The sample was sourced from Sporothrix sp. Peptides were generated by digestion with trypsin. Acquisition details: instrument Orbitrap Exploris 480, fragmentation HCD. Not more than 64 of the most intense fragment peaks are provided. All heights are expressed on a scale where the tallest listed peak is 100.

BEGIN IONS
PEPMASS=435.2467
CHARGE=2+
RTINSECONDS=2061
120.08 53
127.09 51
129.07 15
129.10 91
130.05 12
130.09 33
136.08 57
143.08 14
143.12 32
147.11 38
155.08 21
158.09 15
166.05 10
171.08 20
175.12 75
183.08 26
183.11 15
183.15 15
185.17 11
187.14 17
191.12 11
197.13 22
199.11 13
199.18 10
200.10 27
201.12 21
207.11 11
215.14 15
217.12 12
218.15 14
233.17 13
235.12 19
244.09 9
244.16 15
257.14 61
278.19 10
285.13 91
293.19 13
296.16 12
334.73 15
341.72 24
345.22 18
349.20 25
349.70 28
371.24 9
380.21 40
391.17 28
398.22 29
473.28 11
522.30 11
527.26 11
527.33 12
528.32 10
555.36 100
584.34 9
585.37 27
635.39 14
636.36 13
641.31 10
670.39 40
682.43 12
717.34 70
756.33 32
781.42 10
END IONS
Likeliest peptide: AQDPIGLR
Match confidence: fairly confident
Not ruled out: -
PTMs: none
Formula: C37H64N12O12
Matched peaks: y5 555.36, y1 175.12, y6 670.39, b2 200.10, b2-NH3 183.08, y3 345.22, y1-NH3 158.09, y5++ 278.19, y7-NH3 781.42